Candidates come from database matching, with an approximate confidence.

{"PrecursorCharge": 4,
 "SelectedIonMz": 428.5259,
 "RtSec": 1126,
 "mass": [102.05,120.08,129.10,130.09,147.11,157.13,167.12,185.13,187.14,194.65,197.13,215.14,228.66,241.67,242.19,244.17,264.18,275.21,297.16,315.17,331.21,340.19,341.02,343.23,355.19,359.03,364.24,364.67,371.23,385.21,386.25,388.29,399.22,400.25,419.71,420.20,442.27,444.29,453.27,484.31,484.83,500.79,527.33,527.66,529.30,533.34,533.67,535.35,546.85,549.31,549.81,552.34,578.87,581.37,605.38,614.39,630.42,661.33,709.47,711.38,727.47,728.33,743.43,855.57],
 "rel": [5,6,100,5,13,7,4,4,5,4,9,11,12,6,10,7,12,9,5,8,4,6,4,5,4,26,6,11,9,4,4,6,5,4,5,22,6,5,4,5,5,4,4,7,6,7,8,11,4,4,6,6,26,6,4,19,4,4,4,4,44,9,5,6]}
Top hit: IKEIASTLKPLEIKK (prob. 99%)
PTMs: none; Backbone bonds with an ion: 13 of 14; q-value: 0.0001; Protein's organism: Methanococcus maripaludis; Observed mass: 1710.074 Da
Ion assignments: y1 at 147.11, y2 at 275.21, y3 at 388.29, y3++ at 194.65, y5 at 630.42, y6 at 727.47, y6++ at 364.24, y7 at 855.57, y8++ at 484.83, y9++ at 535.35, y10++ at 578.87, y10+++ at 386.25, y11++ at 614.39, y14+++ at 533.34, y14++++ at 400.25, b2 at 242.19, b3 at 371.23, b4 at 484.31, b7 at 743.43, y1-H2O at 129.10, y1-NH3 at 130.09, y6-H2O at 709.47, y11-H2O++ at 605.38, a3 at 343.23, internal PLE at 340.19, internal KEIA at 442.27, internal PLEI at 453.27, internal PLEIK at 581.37, Imm-E at 102.05, y14+++ iso1 at 533.67

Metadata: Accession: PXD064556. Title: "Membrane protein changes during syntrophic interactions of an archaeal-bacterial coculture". Organisms in this study: Nitratidesulfovibrio vulgaris str. Hildenborough and Methanococcus maripaludis S2. Sample details: treatment: monoculture; material: whole cells; medium: CCMA medium, anaerobic, 37 °C; time: stationary phase. Peptides were produced with trypsin as the protease. Instrument: Orbitrap Exploris 480 (fragmentation by HCD).